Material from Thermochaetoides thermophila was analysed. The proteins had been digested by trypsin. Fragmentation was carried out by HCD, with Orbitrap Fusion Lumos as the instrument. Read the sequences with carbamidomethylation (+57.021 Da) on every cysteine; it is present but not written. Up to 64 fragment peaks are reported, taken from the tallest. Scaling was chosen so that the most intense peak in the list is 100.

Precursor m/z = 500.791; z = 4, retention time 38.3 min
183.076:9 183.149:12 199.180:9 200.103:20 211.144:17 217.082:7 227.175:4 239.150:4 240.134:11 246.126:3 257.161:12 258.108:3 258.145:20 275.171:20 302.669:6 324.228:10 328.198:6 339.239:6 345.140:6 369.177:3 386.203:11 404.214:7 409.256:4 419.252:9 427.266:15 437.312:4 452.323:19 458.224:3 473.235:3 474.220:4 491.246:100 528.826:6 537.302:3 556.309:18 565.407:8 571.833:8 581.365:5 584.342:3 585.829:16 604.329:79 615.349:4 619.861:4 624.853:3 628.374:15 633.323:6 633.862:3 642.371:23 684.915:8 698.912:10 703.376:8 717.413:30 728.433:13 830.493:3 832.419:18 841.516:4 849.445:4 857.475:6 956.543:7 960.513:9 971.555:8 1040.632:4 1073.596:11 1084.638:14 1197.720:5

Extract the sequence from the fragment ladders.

Since the precursor at m/z 500.791 has charge 4+, its neutral mass is 1999.135 Da.

Beginning at water plus a proton (19.018), read the y ions from the C-terminus:
y2 275.171: +256.153 = possibly K + Q
y3 404.214: +129.043 = E
y4 491.246: +87.032 = S
y5 604.329: +113.083 = L/I
y6 717.413: +113.084 = L/I
y7 830.493: +113.080 = L/I
y9 1040.632: +210.139 = possibly L/I + P
Going from the last y ion to the whole peptide (MH+): 959.51 = an unassigned stretch

Start at 1.007 (a proton) and follow the b series from the N-terminus:
b2 200.103: +199.096 = possibly A + Q
b3 328.198: +128.095 = K
b4 427.266: +99.068 = V
b5 556.309: +129.043 = E
b6 703.376: +147.067 = F
b7 832.419: +129.043 = E
b8 960.513: +128.094 = K

These steps get as far as [199.096 Da]KVEFEK[210.139 Da]LLLSE[256.153 Da], leaving the gaps open. Each L may be isoleucine.

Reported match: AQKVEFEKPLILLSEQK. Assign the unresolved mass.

Gap 199.096 -> AQ (199.096)
Gap 210.139 -> PL (210.137)
Gap 256.153 -> QK (256.154)
The peptide's calculated mass is 1999.135 Da.

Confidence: 0.99
Annotation: 491.246 y4, 604.329 y5, 717.413 y6, 642.371 b11^2, 200.103 b2, 258.145 y2-NH3, 275.171 y2, 452.323 internal-KPLI, 556.309 b5, 832.419 b7, 211.144 internal-PL, 585.829 b10^2, 427.266 b4, 257.161 y2-H2O, 183.149 internal-PL-CO, 386.203 y3-H2O, 698.912 b12^2, 324.228 internal-PLI, 960.513 b8, 199.180 internal-LI-CO, 183.076 b2-NH3, 703.376 b6, 956.543 y16-NH3^2, 404.214 y3, 217.082 internal-SE, 339.239 internal-KPL, 345.140 internal-SEQ, 328.198 b3, 302.669 y5^2, 227.175 internal-LI, 474.220 y4-NH3, 409.256 b4-H2O, 1040.632 y9, 437.312 internal-PLIL, 830.493 y7, 633.862 b11-NH3^2, 246.126 y4^2, 458.224 internal-LSEQ, 473.235 y4-H2O, 258.108 internal-EQ